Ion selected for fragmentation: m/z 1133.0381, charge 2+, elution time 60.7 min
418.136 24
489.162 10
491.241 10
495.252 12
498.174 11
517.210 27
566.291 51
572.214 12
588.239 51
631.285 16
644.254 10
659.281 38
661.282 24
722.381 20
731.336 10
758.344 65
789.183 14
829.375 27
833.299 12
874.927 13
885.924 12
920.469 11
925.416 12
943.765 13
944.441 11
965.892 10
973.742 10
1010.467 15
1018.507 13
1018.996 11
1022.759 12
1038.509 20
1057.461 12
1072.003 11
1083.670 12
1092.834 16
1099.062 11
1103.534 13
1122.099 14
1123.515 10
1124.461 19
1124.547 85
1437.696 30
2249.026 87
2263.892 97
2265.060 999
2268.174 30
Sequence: C(cam)AGEVAAVANNGIC(cam)GVGVAYNAK
Confidence in the match: confident
Could also be: none found
Formula: C94H153N29O32S2; Precursor error: -2.7 ppm; Explained intensity: 72%; Measured neutral mass: 2264.062 Da; Residues the ladder does not order: C1-E4, G12-I13, C14-V16, G17-V18, Y20-K23
Identified fragments:
418.136 24 b4
489.162 10 none
491.241 10 none
495.252 12 y4
498.174 11 none
517.210 27 b5
566.291 51 y5
572.214 12 none
588.239 51 b6
631.285 16 a7
644.254 10 none
659.281 38 b7
661.282 24 none
722.381 20 y7
731.336 10 none
758.344 65 b8
789.183 14 none
829.375 27 b9
833.299 12 none
874.927 13 y18++
885.924 12 none
920.469 11 none
925.416 12 b10-H2O
943.765 13 none
944.441 11 none
965.892 10 none
973.742 10 none
1010.467 15 none
1018.507 13 none
1018.996 11 none
1022.759 12 none
1038.509 20 y10
1057.461 12 b11
1072.003 11 none
1083.670 12 none
1092.834 16 none
1099.062 11 none
1103.534 13 none
1122.099 14 none
1123.515 10 none
1124.461 19 none
1124.547 85 prec-NH3++
1437.696 30 none
2249.026 87 none
2263.892 97 none
2265.060 999 prec
2268.174 30 none

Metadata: Cleaved with trypsin. Acquisition instrument: timsTOF Pro.